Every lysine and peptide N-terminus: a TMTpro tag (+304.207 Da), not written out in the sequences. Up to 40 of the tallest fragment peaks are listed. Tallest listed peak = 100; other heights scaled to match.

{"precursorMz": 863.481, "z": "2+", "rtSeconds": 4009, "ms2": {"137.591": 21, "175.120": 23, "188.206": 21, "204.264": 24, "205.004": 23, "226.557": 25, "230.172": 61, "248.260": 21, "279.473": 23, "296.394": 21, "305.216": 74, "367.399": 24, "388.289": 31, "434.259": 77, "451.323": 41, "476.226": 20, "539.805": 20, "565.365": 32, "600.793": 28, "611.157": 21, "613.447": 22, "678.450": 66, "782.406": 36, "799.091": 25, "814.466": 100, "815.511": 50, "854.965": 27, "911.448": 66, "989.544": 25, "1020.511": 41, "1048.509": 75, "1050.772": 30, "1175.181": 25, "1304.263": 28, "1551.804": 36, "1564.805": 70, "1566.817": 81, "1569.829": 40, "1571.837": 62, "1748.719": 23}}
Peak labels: {"intact tag": 305.216, "b1": 434.259, "y1": 451.323, "y2": 565.365, "y3": 678.450, "b4": 782.406, "y4": 815.511, "prec-NH3++": 854.965, "b5": 911.448, "a6": 1020.511, "b6": 1048.509}
Peptide call: EFSNEHLNK, probability 99%
Share of listed intensity explained: 37%; Bond coverage: 6 of 8; Protein's organism: Mus musculus; Measured neutral mass: 1724.947 Da

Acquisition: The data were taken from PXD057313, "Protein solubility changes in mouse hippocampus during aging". The material is from Mus musculus. The peptides come from proteins digested with trypsin. The spectra come from Orbitrap Exploris 480, and fragmentation was by HCD.